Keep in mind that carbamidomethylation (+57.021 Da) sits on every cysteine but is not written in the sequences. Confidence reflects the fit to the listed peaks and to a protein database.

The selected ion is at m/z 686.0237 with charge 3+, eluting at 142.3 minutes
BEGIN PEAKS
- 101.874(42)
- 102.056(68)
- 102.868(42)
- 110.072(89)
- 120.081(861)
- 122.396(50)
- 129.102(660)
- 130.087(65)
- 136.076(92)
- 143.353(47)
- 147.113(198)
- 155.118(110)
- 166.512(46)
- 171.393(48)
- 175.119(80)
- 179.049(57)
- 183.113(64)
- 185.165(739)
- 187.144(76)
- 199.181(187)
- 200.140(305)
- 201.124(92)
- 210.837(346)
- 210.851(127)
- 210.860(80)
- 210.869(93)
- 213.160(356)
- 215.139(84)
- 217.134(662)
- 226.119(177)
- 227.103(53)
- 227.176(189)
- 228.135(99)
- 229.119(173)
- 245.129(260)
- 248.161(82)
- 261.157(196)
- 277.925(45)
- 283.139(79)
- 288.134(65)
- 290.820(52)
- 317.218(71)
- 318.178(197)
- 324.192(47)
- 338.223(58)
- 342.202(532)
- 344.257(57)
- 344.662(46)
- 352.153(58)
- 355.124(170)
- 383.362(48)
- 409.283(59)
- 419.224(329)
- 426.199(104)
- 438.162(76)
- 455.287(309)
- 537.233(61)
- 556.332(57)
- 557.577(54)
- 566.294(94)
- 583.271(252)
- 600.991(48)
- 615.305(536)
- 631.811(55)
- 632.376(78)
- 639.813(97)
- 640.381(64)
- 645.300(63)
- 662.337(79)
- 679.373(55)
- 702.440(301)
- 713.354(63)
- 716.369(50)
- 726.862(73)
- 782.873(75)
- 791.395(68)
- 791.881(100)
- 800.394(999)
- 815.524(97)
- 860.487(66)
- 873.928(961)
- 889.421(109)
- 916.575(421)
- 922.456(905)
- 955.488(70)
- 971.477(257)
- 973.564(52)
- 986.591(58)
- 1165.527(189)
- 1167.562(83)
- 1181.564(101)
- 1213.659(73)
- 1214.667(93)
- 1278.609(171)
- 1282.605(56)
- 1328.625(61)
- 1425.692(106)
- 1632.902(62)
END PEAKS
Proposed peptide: VLPFFERPDFQ(+0.98)LFTGNK 99%
Molecular formula: C99H142N22O26
Monoisotopic mass: 2055.0466 Da
Precursor error: +1.3 ppm
Matched intensity: 46%
Protein match: ERO1-like protein alpha (ERO1A, Q96HE7)
Position in protein: 318-334
Species: Homo sapiens
Neutral mass: 2055.049 Da
Marked peaks: imm. E (102.056), imm. F (120.081), y1-H2O (129.102), y1-NH3 (130.087), y1 (147.113), a2 (185.165), b2 (213.160), y2 (261.157), y3 (318.178), y4 (419.224), y5 (566.294), y15+++ (615.305), y11++ (662.337), y6 (679.373), y12++ (726.862), y7-NH3 (791.395), y13-NH3++ (791.881), y13++ (800.394), y14++ (873.928), y15++ (922.456), y8 (955.488), y10 (1167.562)
Apparently also in the isolation window: RELGLAESDIIDIPQLFK, 3+, precursor 686.38. Ions: y5 (632.376), b6 (640.381), y7 (860.487), b9 (971.477)

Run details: Organism: Homo sapiens. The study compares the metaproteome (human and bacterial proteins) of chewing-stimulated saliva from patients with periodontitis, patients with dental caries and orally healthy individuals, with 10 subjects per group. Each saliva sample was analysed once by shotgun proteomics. Recorded for this sample: material: stimulated saliva; extract: LysC and trypsin digest; method: nano-LC C18 reversed phase, Q Exactive HF, top12 DDA HCD. Enzymatic digestion was performed using trypsin. Method used for fragmentation: HCD.